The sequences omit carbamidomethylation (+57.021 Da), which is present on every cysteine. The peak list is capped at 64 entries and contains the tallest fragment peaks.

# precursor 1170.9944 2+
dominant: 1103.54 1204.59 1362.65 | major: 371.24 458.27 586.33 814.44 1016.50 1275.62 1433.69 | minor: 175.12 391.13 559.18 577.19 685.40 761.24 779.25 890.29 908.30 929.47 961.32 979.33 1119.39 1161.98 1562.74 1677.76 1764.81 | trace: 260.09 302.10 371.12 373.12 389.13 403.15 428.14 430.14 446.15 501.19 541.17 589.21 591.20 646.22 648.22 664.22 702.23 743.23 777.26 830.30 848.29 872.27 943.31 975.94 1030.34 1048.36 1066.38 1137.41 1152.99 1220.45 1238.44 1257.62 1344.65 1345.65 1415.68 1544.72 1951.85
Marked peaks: 1362.65 [y13], 1204.59 [y11], 1103.54 [y10], 458.27 [y4], 1275.62 [y12], 371.24 [y3], 1433.69 [y14], 586.33 [y5], 1016.50 [y9], 814.44 [y7], 685.40 [y6], 779.25 [b8], 929.47 [y8], 1161.98 [precursor-H2O(2+)], 559.18 [b6-H2O], 979.33 [b10], 1562.74 [y15], 175.12 [y1], 890.29 [b9-H2O], 391.13 [b4], 577.19 [b6], 961.32 [b10-H2O], 1677.76 [y16], 908.30 [b9], 1119.39 [b12-H2O], 761.24 [b8-H2O], 1048.36 [b11-H2O], 1137.41 [b12], 389.13 [int(SDGE)], 1238.44 [b13], 646.22 [b7-H2O], 664.22 [b7], 1544.72 [y15-H2O], 302.10 [int(DGE)], 1345.65 [y13-H2O+i], 1220.45 [b13-H2O], 260.09 [int(GSD)], 430.14 [b5-H2O], 1415.68 [y14-H2O], 1344.65 [y13-H2O], 975.94 [y19(2+)], 403.15 [int(SDQ(+0.98)A)], 373.12 [b4-H2O]
Peptide call: MGSDGESDQ(+0.98)ASATSSDEVQSPVR, probability 98%
Modifications: deamidation on Q9; Error: +3.5 ppm; Organism: Homo sapiens; Measured neutral mass: 2339.974 Da; Stretches of unproven order: M1-D4, G5-E6, P21-V22

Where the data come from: The biological source of the sample is Homo sapiens. The proteins underwent trypsin digestion. Note that fragmentation was by HCD.